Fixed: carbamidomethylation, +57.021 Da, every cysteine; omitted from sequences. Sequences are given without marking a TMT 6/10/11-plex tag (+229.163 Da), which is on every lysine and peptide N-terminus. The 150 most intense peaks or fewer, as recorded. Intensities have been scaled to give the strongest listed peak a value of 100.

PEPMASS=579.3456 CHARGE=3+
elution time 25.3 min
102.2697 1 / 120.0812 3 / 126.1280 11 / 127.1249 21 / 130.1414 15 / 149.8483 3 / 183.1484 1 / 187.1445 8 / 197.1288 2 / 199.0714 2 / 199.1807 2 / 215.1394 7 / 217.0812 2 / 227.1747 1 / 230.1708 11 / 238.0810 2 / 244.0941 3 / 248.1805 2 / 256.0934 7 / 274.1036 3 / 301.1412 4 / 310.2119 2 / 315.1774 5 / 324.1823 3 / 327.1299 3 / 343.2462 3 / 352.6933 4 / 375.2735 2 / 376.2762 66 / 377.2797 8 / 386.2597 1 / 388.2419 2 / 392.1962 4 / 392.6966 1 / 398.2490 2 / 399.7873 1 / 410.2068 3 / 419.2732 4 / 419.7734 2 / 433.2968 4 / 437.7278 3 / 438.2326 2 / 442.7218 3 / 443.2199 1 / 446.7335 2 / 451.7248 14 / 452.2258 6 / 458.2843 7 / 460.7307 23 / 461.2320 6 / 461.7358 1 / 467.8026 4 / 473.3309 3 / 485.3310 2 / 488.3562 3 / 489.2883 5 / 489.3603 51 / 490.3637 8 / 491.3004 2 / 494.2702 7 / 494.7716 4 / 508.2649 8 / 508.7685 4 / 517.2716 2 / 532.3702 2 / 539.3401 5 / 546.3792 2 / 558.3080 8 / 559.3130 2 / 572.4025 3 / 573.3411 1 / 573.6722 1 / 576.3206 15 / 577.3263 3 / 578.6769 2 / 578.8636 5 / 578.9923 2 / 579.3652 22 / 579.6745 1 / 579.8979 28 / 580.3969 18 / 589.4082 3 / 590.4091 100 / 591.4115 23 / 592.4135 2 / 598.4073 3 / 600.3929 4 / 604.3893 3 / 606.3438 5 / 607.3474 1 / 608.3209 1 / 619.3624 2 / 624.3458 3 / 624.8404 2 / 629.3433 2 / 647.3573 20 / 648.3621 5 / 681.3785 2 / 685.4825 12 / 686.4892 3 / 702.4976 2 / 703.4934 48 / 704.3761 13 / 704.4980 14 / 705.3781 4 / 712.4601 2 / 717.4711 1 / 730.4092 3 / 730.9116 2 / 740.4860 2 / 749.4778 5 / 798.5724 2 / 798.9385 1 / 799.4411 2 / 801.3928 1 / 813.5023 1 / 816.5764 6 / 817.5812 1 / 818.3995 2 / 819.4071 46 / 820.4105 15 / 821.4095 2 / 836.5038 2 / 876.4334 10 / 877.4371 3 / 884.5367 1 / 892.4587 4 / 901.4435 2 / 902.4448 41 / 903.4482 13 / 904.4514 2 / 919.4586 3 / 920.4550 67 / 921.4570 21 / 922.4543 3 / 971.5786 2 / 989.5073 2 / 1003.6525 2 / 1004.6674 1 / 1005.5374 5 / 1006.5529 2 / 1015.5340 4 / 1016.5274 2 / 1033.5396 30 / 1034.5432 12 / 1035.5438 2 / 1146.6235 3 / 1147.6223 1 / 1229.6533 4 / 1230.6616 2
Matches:
1. GTTSAGDTLLTIK (99%)
Modifications: only the fixed ones; Molecular formula: C70[13C]8H136N16[15N]2O25; Calculated mass: 1735.0133 Da; Precursor error: +1.0 ppm; Intensity explained: 71%; Bond coverage: 11 of 12; Measured neutral mass: 1735.015 Da; Specificity: one end was not made by the enzyme; Order taken from the database: G1-T2
Annotated peaks:
y3+: 590.4091
b8+: 920.4550
y1+: 376.2762
y2+: 489.3603
y4+: 703.4934
b7+: 819.4071
b8-H2O+: 902.4448
b9+: 1033.5396
y3+ 13C: 591.4115
b8+ 13C: 921.4570
reporter: 127.1249
b5+: 647.3573
b4+: 576.3206
reporter: 130.1414
b7+ 13C: 820.4105
y4+ 13C: 704.4980
b8-H2O+ 13C: 903.4482
b6+: 704.3761
y4-H2O+: 685.4825
b9+ 13C: 1034.5432
intact tag: 230.1708
reporter: 126.1280
y2+ 13C: 490.3637
internal TL-CO: 187.1445
y1+ 13C: 377.2797
b4-H2O+: 558.3080
internal TL: 215.1394
internal GDT-H2O: 256.0934
y5+: 816.5764
b3+: 489.2883
a9+: 1005.5374
b5+ 13C: 648.3621
b11-H2O+: 1229.6533
b9-H2O+: 1015.5340
b6+ 13C: 705.3781
a8+: 892.4587
y3-H2O+: 572.4025
y4-H2O+ 13C: 686.4892
y4-H2O++: 343.2462
internal AGD: 244.0941
b8+ 13C2: 922.4543
internal GDT: 274.1036
b4+ 13C: 577.3263
b10+: 1146.6235
internal DT-H2O: 199.0714
b5-H2O+: 629.3433
y5-H2O+: 798.5724
internal LL-CO: 199.1807
b11-H2O+ 13C: 1230.6616
internal TL-H2O: 197.1288
b2+: 388.2419
a5+: 619.3624
y3+ 13C2: 592.4135
b7+ 13C2: 821.4095
b8-H2O+ 13C2: 904.4514
internal DT: 217.0812
b9+ 13C2: 1035.5438
b4-H2O+ 13C: 559.3130
b7-H2O+: 801.3928
y5+ 13C: 817.5812
internal LL: 227.1747
y5-H2O++: 399.7873
parent-H2O+++ 13C: 573.6722
b10+ 13C: 1147.6223
parent-H2O+++: 573.3411

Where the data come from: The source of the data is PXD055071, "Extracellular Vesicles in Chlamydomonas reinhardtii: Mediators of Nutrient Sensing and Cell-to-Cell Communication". Biological source: Chlamydomonas reinhardtii. The proteins had been digested by trypsin. MS instrument: Orbitrap Fusion | fragmentation: HCD.